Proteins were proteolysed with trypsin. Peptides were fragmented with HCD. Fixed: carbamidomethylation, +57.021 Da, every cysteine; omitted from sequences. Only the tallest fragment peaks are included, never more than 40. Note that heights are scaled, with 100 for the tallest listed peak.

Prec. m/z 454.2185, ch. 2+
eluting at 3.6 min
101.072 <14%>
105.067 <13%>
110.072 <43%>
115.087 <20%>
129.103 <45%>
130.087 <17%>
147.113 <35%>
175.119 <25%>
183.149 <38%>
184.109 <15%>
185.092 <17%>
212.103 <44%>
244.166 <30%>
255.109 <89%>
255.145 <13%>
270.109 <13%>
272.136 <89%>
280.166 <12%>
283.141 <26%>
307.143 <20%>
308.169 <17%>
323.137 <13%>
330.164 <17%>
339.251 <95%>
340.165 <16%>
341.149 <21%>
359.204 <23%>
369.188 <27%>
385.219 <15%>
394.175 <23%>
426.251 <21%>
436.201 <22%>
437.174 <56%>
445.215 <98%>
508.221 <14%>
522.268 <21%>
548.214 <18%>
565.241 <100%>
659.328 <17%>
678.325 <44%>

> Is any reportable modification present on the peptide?
Nope.

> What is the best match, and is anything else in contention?
QTIGNSCK - very strong

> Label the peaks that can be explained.
147.11 y1, 307.14 y2, 394.18 y3, 508.22 y4, 565.24 y5, 678.33 y6, 129.10 y1-H2O, 130.09 y1-NH3, 548.21 y5-NH3, 212.10 b2-H2O, 101.07 a1, 445.22 parent-H2O++

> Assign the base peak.
At m/z 565.241: y5, corresponding to the last 5 residues (GNSCK), charge 1+.

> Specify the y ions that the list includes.
y1, y2, y3, y4, y5 and y6.

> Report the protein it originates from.
Eukaryotic translation initiation factor 5 (EIF5, P55010), residues 116 to 123.